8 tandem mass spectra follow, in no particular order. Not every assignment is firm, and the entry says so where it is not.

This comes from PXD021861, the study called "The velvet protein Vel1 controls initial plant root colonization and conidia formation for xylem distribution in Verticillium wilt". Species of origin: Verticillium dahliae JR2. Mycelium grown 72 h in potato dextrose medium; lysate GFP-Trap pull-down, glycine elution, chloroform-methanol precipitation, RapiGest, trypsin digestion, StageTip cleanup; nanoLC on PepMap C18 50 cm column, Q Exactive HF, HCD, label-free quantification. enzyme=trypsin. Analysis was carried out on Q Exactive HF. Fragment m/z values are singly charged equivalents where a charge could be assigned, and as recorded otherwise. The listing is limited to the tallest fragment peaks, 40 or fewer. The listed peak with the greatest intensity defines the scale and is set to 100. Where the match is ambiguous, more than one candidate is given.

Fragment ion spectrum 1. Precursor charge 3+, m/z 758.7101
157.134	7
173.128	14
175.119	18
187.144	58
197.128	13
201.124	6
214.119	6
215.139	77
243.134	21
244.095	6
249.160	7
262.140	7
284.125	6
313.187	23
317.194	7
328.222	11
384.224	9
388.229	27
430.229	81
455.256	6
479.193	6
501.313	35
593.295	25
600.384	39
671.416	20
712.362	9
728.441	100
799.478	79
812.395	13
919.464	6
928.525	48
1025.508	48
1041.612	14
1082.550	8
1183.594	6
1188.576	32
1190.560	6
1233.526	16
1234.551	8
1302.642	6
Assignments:
157.13	a2
175.12	y1
214.12	int. AAA
215.14	int. EL-CO
243.13	int. EL
244.10	int. GGE
313.19	b3
317.19	y3
384.22	b4
388.23	y4
455.26	b5
501.31	y5
600.38	y6
671.42	y7
712.36	b8
728.44	y8
799.48	y9
928.53	y10
1041.61	y11
1233.53	b13
Sequence: ALQAAEGAYDGGELEAGAVLAAAR
ID confidence: 0.90

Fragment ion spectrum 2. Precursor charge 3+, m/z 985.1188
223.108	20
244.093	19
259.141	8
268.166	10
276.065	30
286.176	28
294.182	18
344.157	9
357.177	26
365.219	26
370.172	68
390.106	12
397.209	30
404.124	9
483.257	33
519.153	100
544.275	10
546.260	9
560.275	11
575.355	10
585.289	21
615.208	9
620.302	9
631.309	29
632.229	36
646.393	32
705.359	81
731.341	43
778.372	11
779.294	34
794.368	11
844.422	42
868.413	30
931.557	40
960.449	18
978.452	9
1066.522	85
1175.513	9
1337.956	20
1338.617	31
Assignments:
223.11	y2
244.09	int. NE
268.17	int. PVA
276.07	b2
357.18	int. NEI
370.17	int. PSGQ
390.11	b3
397.21	int. PVAE
404.12	int. C(+57.02)NE
483.26	int. PSGQI
519.15	b4
546.26	int. PTYPS
560.28	int. PVAEY
615.21	b5-NH3
631.31	int. PVAEYA
632.23	b5
705.36	y7
779.29	b6
868.41	y8
1066.52	y10
1175.51	b10
Sequence: DC(+57.02)NEIFPVAEYAYTTIPTYPSGQIGF
ID confidence: 0.90

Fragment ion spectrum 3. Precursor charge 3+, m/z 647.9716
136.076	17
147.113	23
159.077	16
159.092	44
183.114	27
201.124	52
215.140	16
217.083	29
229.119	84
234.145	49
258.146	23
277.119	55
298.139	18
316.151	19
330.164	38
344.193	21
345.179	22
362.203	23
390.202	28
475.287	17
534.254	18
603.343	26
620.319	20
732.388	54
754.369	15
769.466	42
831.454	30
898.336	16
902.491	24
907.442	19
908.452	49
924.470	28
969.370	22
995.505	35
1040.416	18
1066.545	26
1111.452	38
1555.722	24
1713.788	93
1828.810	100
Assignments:
147.11	y1
159.08	int. SA
201.12	a2
217.08	int. DT
229.12	b2
234.15	y2
298.14	b3-H2O
316.15	b3
344.19	y3-H2O
345.18	y3-NH3
362.20	y3
475.29	y4
603.34	y5
732.39	y6
831.45	y7
898.34	b9
902.49	y8
969.37	b10
1040.42	b11
1111.45	b12
1555.72	y15
1713.79	y17
1828.81	y18
Sequence: IDSASDTDAAAAVEQLQSK, carrying a sodium ion in place of a proton (+21.982 Da) at an undetermined site
ID confidence: 0.90

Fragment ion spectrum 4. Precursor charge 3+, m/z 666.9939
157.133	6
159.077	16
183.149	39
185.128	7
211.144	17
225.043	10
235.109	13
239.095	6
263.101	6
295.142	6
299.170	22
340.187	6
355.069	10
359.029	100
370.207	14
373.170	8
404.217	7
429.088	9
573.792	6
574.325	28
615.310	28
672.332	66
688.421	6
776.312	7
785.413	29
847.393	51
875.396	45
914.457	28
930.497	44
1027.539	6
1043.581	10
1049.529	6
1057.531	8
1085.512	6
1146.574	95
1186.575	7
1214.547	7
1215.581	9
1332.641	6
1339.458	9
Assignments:
159.08	b2
340.19	int. PIE
404.22	y4
615.31	y6
672.33	y7
776.31	b7
785.41	y8
847.39	a8
875.40	b8
914.46	y9
1027.54	y10
1057.53	a10
1085.51	b10
Sequence: TGVDFFSVPIELGPNGAEK plus a sodium ion in place of a proton (+21.982 Da), site not determined
ID confidence: 0.90

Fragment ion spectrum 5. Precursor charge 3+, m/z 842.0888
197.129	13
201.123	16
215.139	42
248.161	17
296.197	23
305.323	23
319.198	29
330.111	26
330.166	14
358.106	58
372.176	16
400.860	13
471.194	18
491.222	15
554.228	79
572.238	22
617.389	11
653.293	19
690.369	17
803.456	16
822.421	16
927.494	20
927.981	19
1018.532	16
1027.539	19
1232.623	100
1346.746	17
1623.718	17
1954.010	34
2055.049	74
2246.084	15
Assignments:
197.13	int. LT-H2O
201.12	int. TV
215.14	int. LT
248.16	y2
319.20	y3
330.11	a3
330.17	int. TVE
358.11	b3
372.18	int. EIE
471.19	b4
554.23	b5-H2O
572.24	b5
653.29	b6-H2O
690.37	y6
803.46	y7
927.49	y16^2+
1018.53	y18-H2O^2+
1027.54	y18^2+
1232.62	y11
Sequence: C(+39.99)DVLTVEIEHINTDVLEEIATK
ID confidence: 0.40

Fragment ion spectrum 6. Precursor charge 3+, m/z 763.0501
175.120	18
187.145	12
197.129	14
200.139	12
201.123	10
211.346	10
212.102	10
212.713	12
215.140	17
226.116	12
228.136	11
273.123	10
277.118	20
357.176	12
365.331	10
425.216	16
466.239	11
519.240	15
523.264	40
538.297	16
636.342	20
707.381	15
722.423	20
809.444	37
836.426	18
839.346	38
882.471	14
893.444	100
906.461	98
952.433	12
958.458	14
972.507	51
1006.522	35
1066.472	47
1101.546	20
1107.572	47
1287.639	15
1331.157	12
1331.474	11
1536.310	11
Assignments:
175.12	y1
187.15	int. IT-CO
197.13	int. IT-H2O
200.14	int. LN-CO
201.12	int. LS
215.14	int. IT
228.14	int. LN
357.18	int. ELN
466.24	y4
523.26	y5
636.34	y6
707.38	y7
836.43	y8
839.35	b8
893.44	y9
952.43	b9
1006.52	y10
1066.47	b10
1107.57	y11
Sequence: EGHDLSAELNITLGEALGGFSR as its M+1 isotope
ID confidence: 0.99

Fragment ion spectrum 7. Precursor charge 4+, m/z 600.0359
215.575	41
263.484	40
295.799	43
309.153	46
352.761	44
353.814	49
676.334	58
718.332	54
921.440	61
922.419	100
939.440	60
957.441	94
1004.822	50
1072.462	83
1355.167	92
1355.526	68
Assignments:
676.33	y7
718.33	b6-NH3
921.44	b8-H2O
922.42	b8-NH3
939.44	b8
957.44	y10
1072.46	y11
Sequence: QHRPDTFGLATTN(+0.98)GSHATGDGQK
ID confidence: 0.60

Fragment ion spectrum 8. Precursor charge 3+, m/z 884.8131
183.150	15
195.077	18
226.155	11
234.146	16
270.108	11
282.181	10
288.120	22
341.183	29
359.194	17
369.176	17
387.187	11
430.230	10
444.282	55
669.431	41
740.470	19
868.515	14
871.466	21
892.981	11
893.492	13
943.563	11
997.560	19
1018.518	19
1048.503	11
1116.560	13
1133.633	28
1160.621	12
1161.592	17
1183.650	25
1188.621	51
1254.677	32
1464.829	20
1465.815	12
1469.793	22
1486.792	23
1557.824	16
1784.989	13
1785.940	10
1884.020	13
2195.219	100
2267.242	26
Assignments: no assignments
Sequence: no confident match